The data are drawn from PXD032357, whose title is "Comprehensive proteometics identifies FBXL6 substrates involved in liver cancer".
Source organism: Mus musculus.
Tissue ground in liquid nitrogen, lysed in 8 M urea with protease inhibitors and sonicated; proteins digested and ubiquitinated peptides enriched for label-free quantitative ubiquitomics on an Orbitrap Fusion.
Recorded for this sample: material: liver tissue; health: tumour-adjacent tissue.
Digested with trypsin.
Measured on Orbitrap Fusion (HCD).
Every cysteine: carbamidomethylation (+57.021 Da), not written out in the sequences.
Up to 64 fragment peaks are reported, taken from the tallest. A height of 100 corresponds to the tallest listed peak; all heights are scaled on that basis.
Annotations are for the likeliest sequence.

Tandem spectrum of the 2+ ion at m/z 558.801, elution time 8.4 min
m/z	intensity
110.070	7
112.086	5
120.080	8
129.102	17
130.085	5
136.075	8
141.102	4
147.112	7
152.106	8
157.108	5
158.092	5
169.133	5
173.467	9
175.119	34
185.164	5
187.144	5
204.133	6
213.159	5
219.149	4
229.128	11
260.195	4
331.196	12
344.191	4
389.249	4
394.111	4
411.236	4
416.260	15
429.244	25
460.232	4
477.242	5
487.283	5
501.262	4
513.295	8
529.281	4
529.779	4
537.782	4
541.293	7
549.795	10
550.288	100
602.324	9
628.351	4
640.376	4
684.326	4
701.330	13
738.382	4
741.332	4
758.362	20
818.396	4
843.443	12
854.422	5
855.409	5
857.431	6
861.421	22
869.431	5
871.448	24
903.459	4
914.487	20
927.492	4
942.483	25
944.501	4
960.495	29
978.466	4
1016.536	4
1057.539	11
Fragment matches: 175.119 -> y1, 416.260 -> y4, 602.324 -> y6, 861.421 -> y8, 960.495 -> y9, 701.330 -> b6, 758.362 -> b7, 871.448 -> b8, 942.483 -> b9, 157.108 -> y1-H2O, 158.092 -> y1-NH3, 229.128 -> y2-NH3, 741.332 -> b7-NH3, 854.422 -> b8-NH3, 914.487 -> a9, 549.795 -> precursor-H2O²⁺, 550.288 -> precursor-NH3²⁺, 112.086 -> imm R-NH3
Best hit: RVCVGEGLAR
Posterior probability: 99%
Alternative assignments: n/a
Mods: only the fixed ones; Formula: C45H81N17O14S; Calculated mass: 1115.5870 Da; Share of listed intensity explained: 56%; Cleavages seen: 7 of 9; Protein: Cytochrome P450 2E1 (Cyp2e1, Q05421); Location: 435-444; Taxon: Mus musculus